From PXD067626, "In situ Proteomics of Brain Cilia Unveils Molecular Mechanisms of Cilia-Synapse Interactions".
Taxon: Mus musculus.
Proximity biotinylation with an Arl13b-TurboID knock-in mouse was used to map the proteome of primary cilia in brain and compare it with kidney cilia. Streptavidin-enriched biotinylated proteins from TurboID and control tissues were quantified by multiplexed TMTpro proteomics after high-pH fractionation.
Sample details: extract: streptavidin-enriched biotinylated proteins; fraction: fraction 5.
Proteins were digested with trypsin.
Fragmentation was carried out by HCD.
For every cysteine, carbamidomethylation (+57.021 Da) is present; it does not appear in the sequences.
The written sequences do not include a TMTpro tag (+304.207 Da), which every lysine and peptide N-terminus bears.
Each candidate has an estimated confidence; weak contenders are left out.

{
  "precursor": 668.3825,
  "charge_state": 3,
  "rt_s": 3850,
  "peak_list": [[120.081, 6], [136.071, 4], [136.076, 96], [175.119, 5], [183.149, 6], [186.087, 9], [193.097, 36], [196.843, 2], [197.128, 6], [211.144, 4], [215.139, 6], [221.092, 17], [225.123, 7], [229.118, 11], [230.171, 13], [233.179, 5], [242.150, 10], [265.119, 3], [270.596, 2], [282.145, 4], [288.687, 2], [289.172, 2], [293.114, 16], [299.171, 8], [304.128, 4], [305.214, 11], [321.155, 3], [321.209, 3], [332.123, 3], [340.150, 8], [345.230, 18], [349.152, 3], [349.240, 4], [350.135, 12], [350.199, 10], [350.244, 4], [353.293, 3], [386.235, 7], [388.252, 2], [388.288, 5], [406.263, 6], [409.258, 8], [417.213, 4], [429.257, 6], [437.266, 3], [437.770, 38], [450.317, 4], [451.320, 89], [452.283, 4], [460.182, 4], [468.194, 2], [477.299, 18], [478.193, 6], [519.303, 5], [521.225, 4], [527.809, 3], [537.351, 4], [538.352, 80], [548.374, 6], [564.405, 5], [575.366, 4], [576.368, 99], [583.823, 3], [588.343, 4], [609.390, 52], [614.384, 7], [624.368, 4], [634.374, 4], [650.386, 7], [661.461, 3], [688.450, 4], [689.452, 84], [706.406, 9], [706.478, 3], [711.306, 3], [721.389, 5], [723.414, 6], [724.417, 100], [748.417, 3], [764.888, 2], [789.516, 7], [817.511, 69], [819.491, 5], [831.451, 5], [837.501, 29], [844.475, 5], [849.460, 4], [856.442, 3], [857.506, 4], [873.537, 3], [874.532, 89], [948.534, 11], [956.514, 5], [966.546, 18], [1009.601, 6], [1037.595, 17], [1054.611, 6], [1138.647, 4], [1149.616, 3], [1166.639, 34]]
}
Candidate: TAVLQGYEIDASK (confident, 99%)
Mods: only the fixed ones
Chemical formula: C77[13C]14H149N17[15N]4O28
Mass error: +1.2 ppm
Intensity explained: 77%
Protein match: Teneurin-4 (Tenm4, Q3UHK6)
Species: Mus musculus
Order taken from the database: none
Ions assigned: Y immonium = 136.08, internal-QG = 186.09, internal-GY-CO = 193.10, internal-GY = 221.09, internal-ID = 229.12, internal-LQ = 242.15, internal-YE-CO = 265.12, internal-YE = 293.11, internal-LQG = 299.17, whole tag = 305.21, internal-GYE-H2O = 332.12, internal-QGY = 349.15, internal-GYE = 350.14, b1 = 406.26, y1 = 451.32, b2 = 477.30, internal-QGYE = 478.19, internal-YEID = 521.23, y2 = 538.35, a3 = 548.37, b3 = 576.37, y3 = 609.39, a4 = 661.46, b4 = 689.45, y4-H2O = 706.41, y4 = 724.42, a5 = 789.52, b5 = 817.51, y5-H2O = 819.49, y5 = 837.50, b6-NH3 = 857.51, b6 = 874.53, y6-H2O = 948.53, y6 = 966.55, a7 = 1009.60, b7 = 1037.60, a8 = 1138.65, b8-NH3 = 1149.62, b8 = 1166.64